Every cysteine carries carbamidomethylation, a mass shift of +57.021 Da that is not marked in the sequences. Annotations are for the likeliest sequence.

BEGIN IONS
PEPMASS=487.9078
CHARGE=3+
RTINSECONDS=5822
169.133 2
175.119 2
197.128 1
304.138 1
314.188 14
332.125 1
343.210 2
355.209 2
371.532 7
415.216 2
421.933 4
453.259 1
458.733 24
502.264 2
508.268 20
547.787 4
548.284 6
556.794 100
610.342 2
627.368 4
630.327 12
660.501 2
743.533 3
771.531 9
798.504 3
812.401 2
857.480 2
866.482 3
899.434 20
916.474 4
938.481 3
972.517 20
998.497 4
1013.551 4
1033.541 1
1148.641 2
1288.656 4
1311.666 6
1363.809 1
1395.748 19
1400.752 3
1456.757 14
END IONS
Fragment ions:
175.119  y1 +R
343.210  y3 +PA
627.368  y5 +QR
314.188  y5^2
415.216  y7^2 +SD
458.733  y8^2 +S
508.268  y9^2 +V
556.794  y10^2 +P
371.532  y10^3
630.327  y11^2 +F
610.342  y5-NH3
812.401  y7-NH3
899.434  y8-NH3
998.497  y9-NH3
547.787  y10-H2O^2
548.284  y10-NH3^2
332.125  b3-H2O
169.133  int. PV-CO
197.128  int. PV
453.259  int. QRPA
Leading candidate: DSFPVSSDQRPAR, 0.99
Molecular formula: C61H96N20O22
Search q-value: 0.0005
Precursor neutral mass: 1460.702 Da
Residues the ladder does not order: D1-S2, S7-D8, Q9-R10, P11-A12

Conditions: The sample comes from Physcomitrium patens. Protein cleavage by trypsin. The mass spectrometer used for acquisition was LTQ Orbitrap Velos.